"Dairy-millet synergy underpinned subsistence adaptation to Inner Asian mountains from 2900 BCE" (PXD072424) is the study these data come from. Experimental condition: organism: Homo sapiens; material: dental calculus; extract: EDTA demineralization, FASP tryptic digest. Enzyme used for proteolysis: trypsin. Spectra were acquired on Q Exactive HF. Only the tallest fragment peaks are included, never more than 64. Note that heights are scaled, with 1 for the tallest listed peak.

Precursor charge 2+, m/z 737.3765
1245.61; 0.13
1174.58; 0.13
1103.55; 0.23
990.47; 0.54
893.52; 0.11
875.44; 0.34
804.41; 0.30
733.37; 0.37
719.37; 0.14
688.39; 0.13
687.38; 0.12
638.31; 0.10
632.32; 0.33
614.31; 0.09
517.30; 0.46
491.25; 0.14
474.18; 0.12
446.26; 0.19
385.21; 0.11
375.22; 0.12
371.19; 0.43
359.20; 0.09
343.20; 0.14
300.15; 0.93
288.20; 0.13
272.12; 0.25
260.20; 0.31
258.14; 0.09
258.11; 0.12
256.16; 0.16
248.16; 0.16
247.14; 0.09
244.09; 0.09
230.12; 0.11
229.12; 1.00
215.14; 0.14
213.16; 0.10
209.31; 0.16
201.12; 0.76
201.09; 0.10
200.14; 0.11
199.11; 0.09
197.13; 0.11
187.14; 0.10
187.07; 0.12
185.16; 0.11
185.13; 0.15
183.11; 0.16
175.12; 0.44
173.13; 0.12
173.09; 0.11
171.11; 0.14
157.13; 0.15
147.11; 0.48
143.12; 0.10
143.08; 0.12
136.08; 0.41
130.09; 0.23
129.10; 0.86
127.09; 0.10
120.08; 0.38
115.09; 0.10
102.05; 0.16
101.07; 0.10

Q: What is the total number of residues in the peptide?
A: 15 residues in total.

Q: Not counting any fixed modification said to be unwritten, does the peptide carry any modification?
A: Yes; deamidation on N6 and deamidation on N10.

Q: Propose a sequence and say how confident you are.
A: VEAALN(deam)AATN(deam)AADLK
Assignment confidence: near certain

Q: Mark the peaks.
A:
* 147.11 = y1
* 260.20 = y2
* 375.22 = y3
* 446.26 = y4
* 517.30 = y5
* 632.32 = y6
* 733.37 = y7
* 804.41 = y8
* 875.44 = y9
* 990.47 = y10
* 1103.55 = y11
* 1174.58 = y12
* 229.12 = b2
* 300.15 = b3
* 371.19 = b4
* 129.10 = y1-18
* 130.09 = y1-17
* 614.31 = y6-18
* 201.12 = a2
* 343.20 = a4
* 115.09 = int AA-28
* 143.08 = int AA
* 157.13 = int AL-28
* 173.09 = int AT
* 185.13 = int AL
* 187.07 = int N(deam)A
* 201.09 = int EA
* 256.16 = int AAL
* 258.11 = int N(deam)AA
* 272.12 = int EAA
* 385.21 = int EAAL
* 102.05 = imm E

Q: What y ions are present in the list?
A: y1, y2, y3, y4, y5, y6, y7, y8, y9, y10, y11 and y12.

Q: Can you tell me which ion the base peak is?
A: What appears at m/z 229.12 is b2, namely the first 2 residues (VE), charge 1+.

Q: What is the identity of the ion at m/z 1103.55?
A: m/z 1103.55: y11, the last 11 residues (LNAATNAADLK), charge 1+.